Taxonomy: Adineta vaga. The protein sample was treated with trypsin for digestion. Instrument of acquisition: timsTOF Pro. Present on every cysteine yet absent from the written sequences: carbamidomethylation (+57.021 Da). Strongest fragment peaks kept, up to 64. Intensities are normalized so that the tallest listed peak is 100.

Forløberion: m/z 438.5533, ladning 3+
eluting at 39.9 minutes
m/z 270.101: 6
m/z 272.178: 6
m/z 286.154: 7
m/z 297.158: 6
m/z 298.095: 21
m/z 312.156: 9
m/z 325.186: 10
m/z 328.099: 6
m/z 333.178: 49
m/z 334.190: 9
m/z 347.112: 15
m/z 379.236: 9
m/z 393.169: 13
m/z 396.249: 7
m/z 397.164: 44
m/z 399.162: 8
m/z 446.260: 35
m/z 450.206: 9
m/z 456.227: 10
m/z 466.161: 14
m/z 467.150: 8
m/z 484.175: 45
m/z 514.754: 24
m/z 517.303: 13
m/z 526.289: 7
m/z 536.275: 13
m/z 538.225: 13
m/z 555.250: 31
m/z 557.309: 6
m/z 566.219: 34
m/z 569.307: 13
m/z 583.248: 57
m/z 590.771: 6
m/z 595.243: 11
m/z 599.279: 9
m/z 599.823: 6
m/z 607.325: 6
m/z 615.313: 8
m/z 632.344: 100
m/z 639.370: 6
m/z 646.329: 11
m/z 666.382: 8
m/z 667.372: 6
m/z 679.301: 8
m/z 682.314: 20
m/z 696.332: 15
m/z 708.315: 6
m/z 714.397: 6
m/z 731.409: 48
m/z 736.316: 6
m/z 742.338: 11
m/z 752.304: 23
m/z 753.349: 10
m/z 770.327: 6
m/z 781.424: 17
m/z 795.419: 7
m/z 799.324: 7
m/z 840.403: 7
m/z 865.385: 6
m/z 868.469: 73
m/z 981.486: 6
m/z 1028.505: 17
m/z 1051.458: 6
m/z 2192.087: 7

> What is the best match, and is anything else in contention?
VWCHVWIGEK
Reliability: high

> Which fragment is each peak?
632.344 y5
868.469 y7
583.248 b4
333.178 y3
731.409 y6
484.175 int WCH
397.164 int CHV
446.260 y4
555.250 a4
514.754 y8++
298.095 int CH
682.314 b5
1028.505 y8
599.279 y9-NH3++
615.313 y5-NH3
286.154 b2
981.486 b7
270.101 int CH-CO

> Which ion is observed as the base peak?
The peak at m/z 632.344 is assigned to y5, which represents the last 5 residues (WIGEK), charge 1+.

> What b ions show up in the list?
b2, b4, b5 and b7.